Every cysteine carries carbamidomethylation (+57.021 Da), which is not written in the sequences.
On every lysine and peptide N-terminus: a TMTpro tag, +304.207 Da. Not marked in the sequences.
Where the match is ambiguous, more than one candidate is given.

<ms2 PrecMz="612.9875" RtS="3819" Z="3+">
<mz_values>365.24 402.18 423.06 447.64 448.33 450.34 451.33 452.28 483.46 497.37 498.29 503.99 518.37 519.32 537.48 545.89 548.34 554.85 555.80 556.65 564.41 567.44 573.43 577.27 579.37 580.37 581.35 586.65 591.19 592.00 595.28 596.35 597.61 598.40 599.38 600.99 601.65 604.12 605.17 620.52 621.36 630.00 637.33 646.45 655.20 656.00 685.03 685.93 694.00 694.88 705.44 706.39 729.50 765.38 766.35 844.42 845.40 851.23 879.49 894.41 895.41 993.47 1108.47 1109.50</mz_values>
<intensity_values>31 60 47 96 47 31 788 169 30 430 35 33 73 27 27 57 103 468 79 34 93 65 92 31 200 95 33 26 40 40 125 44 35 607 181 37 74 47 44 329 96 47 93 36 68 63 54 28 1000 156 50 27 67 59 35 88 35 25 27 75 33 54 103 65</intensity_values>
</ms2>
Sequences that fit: {"NVSCEVDMFK": "99%"}
Modifications: only the fixed ones; Formula: C67[13C]14H131N15[15N]4O24S2; Calculated mass: 1835.9407 Da; Error: -0.0 ppm; Bonds covered: 7 of 9; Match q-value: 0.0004; Species: Homo sapiens; Measured neutral mass: 1835.941 Da; Residues the ladder does not order: N1-V2, S3-C4
Peak annotations: {"447.64": "b5²⁺", "451.33": "y1", "452.28": "y1 iso1", "497.37": "b6²⁺", "518.37": "b2", "519.32": "b2 iso1", "554.85": "b7²⁺", "598.40": "y2", "599.38": "y2 iso1", "620.52": "b8²⁺", "694.00": "b9²⁺", "729.50": "y3", "765.38": "b4", "766.35": "b4 iso1", "844.42": "y4", "845.40": "y4 iso1", "894.41": "b5", "895.41": "b5 iso1", "993.47": "b6", "1108.47": "b7", "1109.50": "b7 iso1"}

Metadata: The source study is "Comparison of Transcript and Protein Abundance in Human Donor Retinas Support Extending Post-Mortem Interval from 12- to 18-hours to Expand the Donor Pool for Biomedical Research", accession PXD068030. This one is from Homo sapiens. Protease: trypsin. Instrument: Orbitrap Eclipse (fragmentation by CID). Fragment masses are of low resolution, good to about 0.5 m/z.